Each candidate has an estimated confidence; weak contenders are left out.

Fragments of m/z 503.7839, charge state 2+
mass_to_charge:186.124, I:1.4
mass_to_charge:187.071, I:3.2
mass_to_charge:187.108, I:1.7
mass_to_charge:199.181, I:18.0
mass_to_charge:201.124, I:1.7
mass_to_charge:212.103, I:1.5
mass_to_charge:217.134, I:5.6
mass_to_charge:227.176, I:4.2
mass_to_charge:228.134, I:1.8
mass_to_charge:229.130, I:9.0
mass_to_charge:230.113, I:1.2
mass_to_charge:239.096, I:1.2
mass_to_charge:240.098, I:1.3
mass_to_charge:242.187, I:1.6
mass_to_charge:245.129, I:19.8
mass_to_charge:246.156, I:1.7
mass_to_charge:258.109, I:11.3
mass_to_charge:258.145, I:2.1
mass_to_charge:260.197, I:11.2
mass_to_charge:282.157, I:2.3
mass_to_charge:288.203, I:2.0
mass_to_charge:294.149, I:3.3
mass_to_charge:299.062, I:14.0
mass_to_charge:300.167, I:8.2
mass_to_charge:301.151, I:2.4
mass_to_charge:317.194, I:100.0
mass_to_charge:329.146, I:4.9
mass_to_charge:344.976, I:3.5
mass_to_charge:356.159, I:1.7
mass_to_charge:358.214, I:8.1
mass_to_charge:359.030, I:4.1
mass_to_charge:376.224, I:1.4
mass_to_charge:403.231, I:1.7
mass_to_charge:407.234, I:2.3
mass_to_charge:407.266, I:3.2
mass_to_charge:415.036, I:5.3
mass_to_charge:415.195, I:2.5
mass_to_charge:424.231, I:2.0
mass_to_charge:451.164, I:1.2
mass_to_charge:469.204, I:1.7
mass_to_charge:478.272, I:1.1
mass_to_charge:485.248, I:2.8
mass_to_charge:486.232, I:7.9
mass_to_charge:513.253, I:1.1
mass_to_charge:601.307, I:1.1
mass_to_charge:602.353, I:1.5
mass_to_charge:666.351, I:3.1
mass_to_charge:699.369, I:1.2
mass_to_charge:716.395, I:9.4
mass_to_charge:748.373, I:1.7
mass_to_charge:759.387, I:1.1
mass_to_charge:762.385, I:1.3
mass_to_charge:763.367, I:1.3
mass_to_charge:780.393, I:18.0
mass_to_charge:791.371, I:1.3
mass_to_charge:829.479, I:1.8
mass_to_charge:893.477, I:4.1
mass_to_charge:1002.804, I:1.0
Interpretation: IINSTALM(+15.99)K
ID confidence: 99%
Modifications: oxidation on M8 | Elemental formula: C43H79N11O14S | Error: +0.4 ppm | From protein: DNA-directed RNA polymerase III subunit RPC3 (RPC82, P32349) | Protein positions: 521-529 | Protein's organism: Saccharomyces cerevisiae | Observed mass: 1005.553 Da | Order not fixed by the main ion series: S4-T5, M8-K9
Peaks accounted for:
| m/z | ion |
|---|---|
| 199.18 | a2 |
| 227.18 | b2 |
| 294.15 | y2 |
| 407.23 | y3 |
| 478.27 | y4 |
| 602.35 | y6-64 |
| 666.35 | y6 |
| 716.40 | y7-64 |
| 762.39 | y7-18 |
| 763.37 | y7-17 |
| 780.39 | y7 |
| 829.48 | y8-64 |
| 893.48 | y8 |

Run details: The analysed material came from Saccharomyces cerevisiae. Sample conditions: material: affinity pull-down eluate. Cleavage enzyme: trypsin. The mass spectrometer was Orbitrap Fusion Lumos. Multiply charged fragments may be listed at their singly charged m/z, since the data were charge-deconvoluted.